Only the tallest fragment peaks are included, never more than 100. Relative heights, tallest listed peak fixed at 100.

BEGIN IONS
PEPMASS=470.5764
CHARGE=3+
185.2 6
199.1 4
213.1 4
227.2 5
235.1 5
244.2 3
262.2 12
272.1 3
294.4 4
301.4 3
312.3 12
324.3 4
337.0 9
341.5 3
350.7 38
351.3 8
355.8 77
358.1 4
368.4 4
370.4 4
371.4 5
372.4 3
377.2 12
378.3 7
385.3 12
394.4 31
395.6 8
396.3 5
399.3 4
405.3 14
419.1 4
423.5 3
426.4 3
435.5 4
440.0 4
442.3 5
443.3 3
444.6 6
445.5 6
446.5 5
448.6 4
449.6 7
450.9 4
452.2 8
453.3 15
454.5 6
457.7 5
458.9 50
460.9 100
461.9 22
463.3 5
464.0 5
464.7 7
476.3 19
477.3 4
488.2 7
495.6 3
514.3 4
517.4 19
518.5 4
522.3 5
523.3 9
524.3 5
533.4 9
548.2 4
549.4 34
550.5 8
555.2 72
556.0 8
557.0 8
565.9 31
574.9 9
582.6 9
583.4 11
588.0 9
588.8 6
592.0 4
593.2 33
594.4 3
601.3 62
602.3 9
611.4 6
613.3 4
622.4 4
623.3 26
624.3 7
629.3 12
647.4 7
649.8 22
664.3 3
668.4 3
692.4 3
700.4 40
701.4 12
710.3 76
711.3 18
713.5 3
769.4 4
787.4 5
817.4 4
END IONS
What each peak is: y2 = 262.2, y3 = 377.2, y4 = 476.3, y5 = 623.3, y5 2+ = 312.3, y6 = 710.3, y6 2+ = 355.8, y7 2+ = 405.3, b4 = 488.2, b5 = 601.3, b6 = 700.4, b6 2+ = 350.7, b7 = 787.4, b7 2+ = 394.4, b10 2+ = 574.9, b7-H2O 2+ = 385.3, b8-H2O 2+ = 458.9, b10-H2O 2+ = 565.9, b9 2+ or y9-H2O 2+ = 517.4, y4 isotope = 477.3, b5 isotope = 602.3, y5 isotope = 624.3, b6 isotope = 701.4, y6 isotope = 711.3
Sequence: KETELVSFVDDK
Confidence: 99%
Chemical formula: C62H100N14O23 | Theoretical neutral mass: 1408.7086 Da | Error: -0.9 ppm | Intensity explained: 48% | Bond coverage: 7 of 11 | Observed mass: 1408.707 Da | Order taken from the database: K1-E4, D11-K12

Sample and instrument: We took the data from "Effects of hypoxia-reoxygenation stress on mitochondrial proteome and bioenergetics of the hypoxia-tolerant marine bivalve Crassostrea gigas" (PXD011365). Sampled organism(s): Magallana gigas. Conditions of this sample: material: gill mitochondria; extract: phosphoprotein-enriched mitochondrial proteins. The peptides result from digestion with trypsin. Fragment masses are of low resolution, good to about 0.5 m/z.